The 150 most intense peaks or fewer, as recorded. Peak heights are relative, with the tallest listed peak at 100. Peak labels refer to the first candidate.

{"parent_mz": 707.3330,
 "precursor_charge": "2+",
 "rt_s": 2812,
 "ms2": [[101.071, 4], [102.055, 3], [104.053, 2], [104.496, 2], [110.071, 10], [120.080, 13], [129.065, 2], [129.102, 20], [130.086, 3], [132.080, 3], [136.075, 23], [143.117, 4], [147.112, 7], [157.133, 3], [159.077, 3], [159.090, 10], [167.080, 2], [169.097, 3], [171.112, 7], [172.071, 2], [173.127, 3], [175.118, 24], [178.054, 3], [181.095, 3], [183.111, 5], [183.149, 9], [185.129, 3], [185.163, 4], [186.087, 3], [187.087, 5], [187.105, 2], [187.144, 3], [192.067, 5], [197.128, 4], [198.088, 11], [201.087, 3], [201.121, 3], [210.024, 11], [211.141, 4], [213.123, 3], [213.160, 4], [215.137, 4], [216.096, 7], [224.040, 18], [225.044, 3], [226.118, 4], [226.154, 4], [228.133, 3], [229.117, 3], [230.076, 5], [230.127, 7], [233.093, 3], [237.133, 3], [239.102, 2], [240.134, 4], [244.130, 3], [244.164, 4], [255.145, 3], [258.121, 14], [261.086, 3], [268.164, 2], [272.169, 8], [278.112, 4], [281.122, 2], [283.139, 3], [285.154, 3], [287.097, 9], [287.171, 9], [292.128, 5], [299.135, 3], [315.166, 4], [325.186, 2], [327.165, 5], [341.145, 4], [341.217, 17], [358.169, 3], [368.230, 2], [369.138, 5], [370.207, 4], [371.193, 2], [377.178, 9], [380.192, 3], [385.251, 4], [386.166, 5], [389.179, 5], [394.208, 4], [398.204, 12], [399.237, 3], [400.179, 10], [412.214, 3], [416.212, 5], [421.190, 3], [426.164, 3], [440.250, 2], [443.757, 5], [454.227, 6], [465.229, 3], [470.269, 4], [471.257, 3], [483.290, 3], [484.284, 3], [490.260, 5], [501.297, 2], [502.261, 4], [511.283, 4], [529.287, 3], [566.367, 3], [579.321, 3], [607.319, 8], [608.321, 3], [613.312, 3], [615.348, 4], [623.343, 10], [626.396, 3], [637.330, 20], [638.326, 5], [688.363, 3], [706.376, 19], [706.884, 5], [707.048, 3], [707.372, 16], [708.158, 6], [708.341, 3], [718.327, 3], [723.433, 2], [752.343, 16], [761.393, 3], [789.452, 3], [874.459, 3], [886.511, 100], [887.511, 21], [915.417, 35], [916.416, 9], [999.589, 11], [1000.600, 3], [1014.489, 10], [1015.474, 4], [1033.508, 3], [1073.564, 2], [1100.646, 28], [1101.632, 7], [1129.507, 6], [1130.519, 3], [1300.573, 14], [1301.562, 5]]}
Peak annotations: 175.118 (y1+ +R) | 377.178 (y3+ +SD) | 490.260 (y4+ +I) | 637.330 (y5+ +F) | 752.343 (y6+ +D) | 915.417 (y7+ +Y) | 1014.489 (y8+ +V) | 1129.507 (y9+ +D) | 1300.573 (y11+ +GN) | 171.112 (b2+ +IG) | 285.154 (b3+ +N) | 400.179 (b4+ +D) | 143.117 (a2+) | 287.097 (int(GND)) | 386.166 (int(GNDV)) | 426.164 (int(YDF)) | 120.080 (imm(F)) | 136.075 (imm(Y)) | 916.416 (y7+ isotope) | 1130.519 (y9+ isotope)
Top hit: IGNDVYDFISDR 99%
Mods: none | Bonds covered: 10 of 11 | Order not fixed by the main ion series: S10-D11
Likely co-fragmented peptide: ASGVTIPYQILPR, charge 2, m/z 707.91; its peaks: 159.077 (b2+) | 216.096 (b3+) | 272.169 (y2+) | 315.166 (b4+) | 385.251 (y3+) | 416.212 (b5+) | 626.396 (y5+) | 886.511 (y7+) | 999.589 (y8+) | 1100.646 (y9+)

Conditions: Digestion protease: trypsin. For these measurements the instrument was Q Exactive HF.